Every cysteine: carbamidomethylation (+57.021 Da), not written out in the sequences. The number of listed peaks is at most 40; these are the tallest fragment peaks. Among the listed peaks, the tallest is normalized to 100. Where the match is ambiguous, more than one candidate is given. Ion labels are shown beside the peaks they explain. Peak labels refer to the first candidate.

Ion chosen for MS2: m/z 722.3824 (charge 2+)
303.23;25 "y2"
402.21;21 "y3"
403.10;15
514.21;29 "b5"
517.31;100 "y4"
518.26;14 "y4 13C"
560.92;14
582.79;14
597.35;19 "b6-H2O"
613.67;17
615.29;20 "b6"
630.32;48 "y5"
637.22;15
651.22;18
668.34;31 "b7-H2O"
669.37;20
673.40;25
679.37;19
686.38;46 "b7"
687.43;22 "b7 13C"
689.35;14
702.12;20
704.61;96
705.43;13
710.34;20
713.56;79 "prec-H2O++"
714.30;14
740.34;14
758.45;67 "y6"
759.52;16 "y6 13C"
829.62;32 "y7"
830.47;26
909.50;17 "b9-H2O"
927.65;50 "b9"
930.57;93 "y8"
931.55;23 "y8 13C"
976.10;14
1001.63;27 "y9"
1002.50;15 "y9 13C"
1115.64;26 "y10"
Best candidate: VTQNATAQIDVQR
Confidence: near certain
Modifications: none | Formula: C59H102N20O22 | Calculated monoisotopic mass: 1442.7478 Da | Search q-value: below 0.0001 | Protein match: ATP synthase subunit b (atpF, U1FFH3) | Protein positions: 131-143 | Taxon: Cutibacterium granulosum | Residues the ladder does not order: V1-Q3, Q12-R13

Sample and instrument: Sample origin: Cutibacterium granulosum DSM 20700. The digest was prepared with trypsin. Setup: Orbitrap Fusion Lumos, CID. Fragment tolerance: 0.5 m/z.